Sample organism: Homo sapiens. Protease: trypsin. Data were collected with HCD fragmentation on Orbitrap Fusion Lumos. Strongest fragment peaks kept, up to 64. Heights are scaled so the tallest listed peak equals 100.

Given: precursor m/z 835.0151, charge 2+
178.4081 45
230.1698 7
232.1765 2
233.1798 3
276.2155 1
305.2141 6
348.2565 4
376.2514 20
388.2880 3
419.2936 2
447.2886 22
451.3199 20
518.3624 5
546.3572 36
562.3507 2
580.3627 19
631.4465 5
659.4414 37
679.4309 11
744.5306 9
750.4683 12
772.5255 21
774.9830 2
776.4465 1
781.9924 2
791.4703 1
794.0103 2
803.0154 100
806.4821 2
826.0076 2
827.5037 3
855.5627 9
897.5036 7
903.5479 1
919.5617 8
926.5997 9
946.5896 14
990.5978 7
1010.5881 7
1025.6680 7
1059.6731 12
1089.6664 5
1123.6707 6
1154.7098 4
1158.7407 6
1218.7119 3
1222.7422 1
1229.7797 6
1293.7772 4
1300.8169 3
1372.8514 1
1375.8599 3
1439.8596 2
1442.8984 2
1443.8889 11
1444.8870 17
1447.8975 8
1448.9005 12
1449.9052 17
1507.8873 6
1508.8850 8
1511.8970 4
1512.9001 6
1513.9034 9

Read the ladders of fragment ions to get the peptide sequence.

Precursor m/z = 835.0151, charge = 2+, neutral mass = 1668.016 Da.

Reading the y ions from the C-terminus, with water plus a proton (19.018) as the start:
y1 451.3199: +432.3021 = K(+304.21)
y2 580.3627: +129.0428 = E
y3 679.4309: +99.0682 = V
y4 750.4683: +71.0374 = A
y5 897.5036: +147.0353 = M(+15.99)
y6 1010.5881: +113.0845 = L/I
y7 1123.6707: +113.0826 = L/I
y8 1222.7422: +99.0715 = V
y9 1293.7772: +71.0350 = A
Intact peptide (MH+) less the final y ion: 375.25 = A with the terminal +304.21

The b ions, taken from the N-terminus, build up from a proton (1.007):
b1 376.2514: +375.2441 = A with the terminal +304.21
b2 447.2886: +71.0372 = A
b3 546.3572: +99.0686 = V
b4 659.4414: +113.0842 = L/I
b5 772.5255: +113.0841 = L/I
b6 919.5617: +147.0362 = M(+15.99)
b7 990.5978: +71.0361 = A
b8 1089.6664: +99.0686 = V
b9 1218.7119: +129.0455 = E
Difference between MH+ less water and the last b ion: 432.30 = K(+304.21)

Assigned peptide [TMTpro]-AAVIIM[Oxidation]AVEK[TMTpro], theoretical mass 1668.014 Da. The mass differences alone cannot distinguish L from I.

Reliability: 99%
Peak assignments: 305.2141 (intact tag), 348.2565 (a(1)), 376.2514 (b(1)), 419.2936 (a(2)), 447.2886 (b(2)), 451.3199 (y(1)), 518.3624 (a(3)), 546.3572 (b(3)), 562.3507 (y(2)-H2O), 580.3627 (y(2)), 631.4465 (a(4)), 659.4414 (b(4)), 679.4309 (y(3)), 744.5306 (a(5)), 750.4683 (y(4)), 772.5255 (b(5)), 803.0154 (precursor-CH4SO^2+), 826.0076 (precursor-H2O^2+), 855.5627 (b(6)-CH4SO), 897.5036 (y(5)), 919.5617 (b(6)), 926.5997 (b(7)-CH4SO), 946.5896 (y(6)-CH4SO), 990.5978 (b(7)), 1010.5881 (y(6)), 1025.6680 (b(8)-CH4SO), 1059.6731 (y(7)-CH4SO), 1089.6664 (b(8)), 1123.6707 (y(7)), 1154.7098 (b(9)-CH4SO), 1158.7407 (y(8)-CH4SO), 1218.7119 (b(9)), 1222.7422 (y(8)), 1229.7797 (y(9)-CH4SO), 1293.7772 (y(9))